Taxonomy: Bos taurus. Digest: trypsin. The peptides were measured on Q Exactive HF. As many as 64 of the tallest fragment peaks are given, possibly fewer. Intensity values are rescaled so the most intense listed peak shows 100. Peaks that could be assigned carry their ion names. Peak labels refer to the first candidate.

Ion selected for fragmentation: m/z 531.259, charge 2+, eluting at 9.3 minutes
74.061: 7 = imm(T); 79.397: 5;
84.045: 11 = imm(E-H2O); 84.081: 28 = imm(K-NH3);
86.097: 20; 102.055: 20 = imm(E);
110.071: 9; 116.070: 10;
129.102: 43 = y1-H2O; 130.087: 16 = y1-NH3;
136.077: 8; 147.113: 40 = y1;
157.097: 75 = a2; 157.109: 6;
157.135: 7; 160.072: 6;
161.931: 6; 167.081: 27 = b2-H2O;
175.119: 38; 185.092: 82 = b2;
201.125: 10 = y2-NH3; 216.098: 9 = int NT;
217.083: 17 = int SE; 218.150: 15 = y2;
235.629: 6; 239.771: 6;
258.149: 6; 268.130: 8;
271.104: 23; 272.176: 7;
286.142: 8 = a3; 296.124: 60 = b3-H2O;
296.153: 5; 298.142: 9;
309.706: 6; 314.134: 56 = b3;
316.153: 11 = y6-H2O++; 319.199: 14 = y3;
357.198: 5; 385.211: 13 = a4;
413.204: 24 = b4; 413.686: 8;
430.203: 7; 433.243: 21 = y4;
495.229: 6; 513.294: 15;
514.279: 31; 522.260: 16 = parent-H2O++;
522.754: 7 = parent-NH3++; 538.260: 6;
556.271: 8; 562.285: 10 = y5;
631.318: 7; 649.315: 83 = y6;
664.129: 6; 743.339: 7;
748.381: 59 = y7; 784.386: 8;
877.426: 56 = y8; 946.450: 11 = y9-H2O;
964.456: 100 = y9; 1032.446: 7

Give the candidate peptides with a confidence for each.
{"PSEVSENTAK": 0.99}

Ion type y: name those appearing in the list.
y1, y2, y3, y4, y5, y6, y7, y8 and y9.

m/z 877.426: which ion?
That peak, m/z 877.426, is y8: the last 8 residues (EVSENTAK), charge 1+.